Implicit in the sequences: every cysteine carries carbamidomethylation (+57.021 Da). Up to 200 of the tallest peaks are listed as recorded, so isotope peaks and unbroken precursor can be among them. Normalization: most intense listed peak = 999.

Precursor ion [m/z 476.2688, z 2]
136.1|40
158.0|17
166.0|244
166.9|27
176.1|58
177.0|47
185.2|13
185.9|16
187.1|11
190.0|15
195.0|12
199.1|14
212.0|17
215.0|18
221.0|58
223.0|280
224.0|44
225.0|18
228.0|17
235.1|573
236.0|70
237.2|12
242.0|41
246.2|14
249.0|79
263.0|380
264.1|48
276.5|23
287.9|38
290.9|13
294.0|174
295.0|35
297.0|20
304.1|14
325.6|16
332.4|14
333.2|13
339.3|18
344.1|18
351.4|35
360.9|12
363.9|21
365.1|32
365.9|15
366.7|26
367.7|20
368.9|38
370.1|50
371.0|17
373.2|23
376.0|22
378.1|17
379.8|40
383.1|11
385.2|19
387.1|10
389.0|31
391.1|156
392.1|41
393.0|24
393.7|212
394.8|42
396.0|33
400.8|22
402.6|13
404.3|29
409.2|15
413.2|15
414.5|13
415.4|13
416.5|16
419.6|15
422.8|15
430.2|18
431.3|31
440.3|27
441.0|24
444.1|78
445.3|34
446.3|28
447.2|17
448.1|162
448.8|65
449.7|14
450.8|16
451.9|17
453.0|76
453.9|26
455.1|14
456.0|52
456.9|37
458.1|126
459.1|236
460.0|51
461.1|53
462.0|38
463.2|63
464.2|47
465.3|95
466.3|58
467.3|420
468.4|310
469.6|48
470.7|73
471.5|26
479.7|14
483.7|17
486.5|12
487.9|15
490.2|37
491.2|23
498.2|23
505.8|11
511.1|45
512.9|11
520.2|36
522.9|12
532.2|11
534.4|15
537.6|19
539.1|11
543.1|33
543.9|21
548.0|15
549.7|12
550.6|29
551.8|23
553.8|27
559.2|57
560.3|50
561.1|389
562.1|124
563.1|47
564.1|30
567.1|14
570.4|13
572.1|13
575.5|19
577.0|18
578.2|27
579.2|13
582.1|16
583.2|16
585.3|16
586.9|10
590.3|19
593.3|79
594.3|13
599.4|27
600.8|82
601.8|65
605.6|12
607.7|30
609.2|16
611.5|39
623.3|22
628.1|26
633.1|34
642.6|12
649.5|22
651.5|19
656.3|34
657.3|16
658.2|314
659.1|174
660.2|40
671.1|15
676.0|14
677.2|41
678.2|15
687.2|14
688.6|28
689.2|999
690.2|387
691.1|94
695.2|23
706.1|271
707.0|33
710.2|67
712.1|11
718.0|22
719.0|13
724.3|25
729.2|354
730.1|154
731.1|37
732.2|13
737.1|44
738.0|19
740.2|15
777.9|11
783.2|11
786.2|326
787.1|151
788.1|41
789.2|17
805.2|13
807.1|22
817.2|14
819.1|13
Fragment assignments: y1 (166.0); y2 (223.0); a2 (235.1); b2 (263.0); y3 (294.0); b3 (391.1); b3 isotope (392.1); b8 2+ (393.7); prec-H2O 2+ (467.3); b5 (559.2); y6 (561.1); y6 isotope (562.1); b6 (658.2); b6 isotope (659.1); y7 (689.2); y7 isotope (690.2); b7 (729.2); b7 isotope (730.1); b8 (786.2); b8 isotope (787.1)
Best hit: YVKPAVAGF
Reliability: 0.99
Alternative assignments: none close
Mods: none
Chemical formula: C47H70N10O11
Calculated mass: 950.5226 Da
Precursor error: +0.5 ppm
Intensity explained: 50%
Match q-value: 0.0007
Peptide ends: one end was not made by the enzyme
Order taken from the database: Y1-V2, P4-A5

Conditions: Protein digestion was performed with trypsin. MS2 fragmentation method: CID. MS2 resolution: low (0.5 m/z tolerance).